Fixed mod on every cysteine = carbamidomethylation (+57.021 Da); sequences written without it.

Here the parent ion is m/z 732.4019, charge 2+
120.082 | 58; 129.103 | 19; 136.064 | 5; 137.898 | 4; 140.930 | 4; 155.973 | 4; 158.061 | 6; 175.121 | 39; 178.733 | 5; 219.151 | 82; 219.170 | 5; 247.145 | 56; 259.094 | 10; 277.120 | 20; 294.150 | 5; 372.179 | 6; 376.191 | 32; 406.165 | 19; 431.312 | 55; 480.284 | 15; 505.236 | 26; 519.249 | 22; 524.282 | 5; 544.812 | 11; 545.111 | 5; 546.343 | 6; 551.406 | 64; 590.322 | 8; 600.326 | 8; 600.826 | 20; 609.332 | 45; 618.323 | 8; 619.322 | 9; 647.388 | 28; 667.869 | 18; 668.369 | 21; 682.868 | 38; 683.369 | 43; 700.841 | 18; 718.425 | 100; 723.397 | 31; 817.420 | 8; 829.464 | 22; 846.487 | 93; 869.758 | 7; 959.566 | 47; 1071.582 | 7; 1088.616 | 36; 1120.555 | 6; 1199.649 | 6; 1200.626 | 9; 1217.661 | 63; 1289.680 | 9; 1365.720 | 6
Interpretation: VFEELQATDKKR - 99%
Precursor error: +7.7 ppm | Backbone bonds with an ion: 10 of 11 | Measured neutral mass: 1462.789 Da
Ions assigned:
  120.082 imm F
  175.121 y1
  219.151 a2
  247.145 b2
  259.094 EE internal
  277.120 FE internal
  372.179 EEL internal
  376.191 b3
  406.165 FEE internal
  431.312 y3
  480.284 y8++
  505.236 b4
  519.249 FEEL internal
  544.812 y9++
  546.343 y4
  590.322 a5
  600.326 y10-H2O++
  600.826 y10-NH3++
  609.332 y10++
  618.323 b5
  647.388 y5
  682.868 y11++
  683.369 y11++ isotope
  718.425 y6
  723.397 precursor-H2O++
  817.420 b7
  829.464 y7-NH3
  846.487 y7
  959.566 y8
  1071.582 y9-NH3
  1088.616 y9
  1199.649 y10-H2O
  1200.626 y10-NH3
  1217.661 y10
  1289.680 b11

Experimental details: Organism(s): Homo sapiens. Sample conditions: extract: whole proteome; method: triplex SILAC (light/medium/heavy), basic reversed-phase fractionation, Q Exactive; silac mix: light lenalidomide 1 uM, medium lenalidomide 10 uM, heavy DMSO; fraction: 02. Digestion of the proteins employed trypsin. Fragmentation technique: HCD.